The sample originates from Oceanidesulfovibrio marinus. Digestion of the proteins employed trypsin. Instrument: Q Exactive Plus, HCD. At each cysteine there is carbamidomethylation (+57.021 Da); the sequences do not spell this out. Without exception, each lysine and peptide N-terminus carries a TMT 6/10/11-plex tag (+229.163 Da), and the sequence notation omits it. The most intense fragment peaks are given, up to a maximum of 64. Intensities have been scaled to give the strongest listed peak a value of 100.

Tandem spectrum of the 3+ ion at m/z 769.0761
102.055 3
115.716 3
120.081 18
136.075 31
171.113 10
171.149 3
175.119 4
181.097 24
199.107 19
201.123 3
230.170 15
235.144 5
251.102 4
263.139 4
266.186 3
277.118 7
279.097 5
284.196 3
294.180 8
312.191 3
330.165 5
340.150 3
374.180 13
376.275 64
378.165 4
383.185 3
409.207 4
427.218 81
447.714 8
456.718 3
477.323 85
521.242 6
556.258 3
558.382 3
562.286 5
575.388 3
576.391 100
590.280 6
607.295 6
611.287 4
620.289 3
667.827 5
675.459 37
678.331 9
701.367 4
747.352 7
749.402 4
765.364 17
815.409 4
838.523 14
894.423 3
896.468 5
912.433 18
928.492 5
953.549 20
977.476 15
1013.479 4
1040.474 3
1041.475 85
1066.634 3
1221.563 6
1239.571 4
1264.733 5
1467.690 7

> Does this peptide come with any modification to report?
Yes: oxidation on M3.

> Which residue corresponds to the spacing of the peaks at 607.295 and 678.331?
Spacing 71.036 -> alanine (A), residue mass 71.037.

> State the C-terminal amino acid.
Lysine, K.

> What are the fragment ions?
imm E (102.055) | imm F (120.081) | imm Y (136.075) | int PT-CO (171.113) | int PT-H2O (181.097) | int PT (199.107) | int VT (201.123) | intact tag (230.170) | int YV-CO (235.144) | int DY-CO (251.102) | int YV (263.139) | int FE (277.118) | int DY (279.097) | int PTI-H2O (294.180) | int PTI (312.191) | int TID (330.165) | y1 (376.275) | int DYV (378.165) | int PTID (427.218) | y2 (477.323) | y3-H2O (558.382) | y3 (576.391) | int PTIDY (590.280) | b3 (607.295) | y4 (675.459) | b4 (678.331) | b5-CH4SO (701.367) | b5-H2O (747.352) | b5 (765.364) | y5 (838.523) | b6-H2O (894.423) | b6 (912.433) | y6 (953.549) | b7-CH4SO (977.476) | a7 (1013.479) | b7 (1041.475) | y7 (1066.634) | b9-H2O (1221.563) | b9 (1239.571) | y9 (1264.733) | b11 (1467.690)

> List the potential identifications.
ETM[Oxidation]ASFEPTIDYVVTK
ID confidence: very high

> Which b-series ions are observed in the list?
b3, b4, b5, b6, b7, b9 and b11.

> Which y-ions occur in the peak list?
y1, y2, y3, y4, y5, y6, y7 and y9.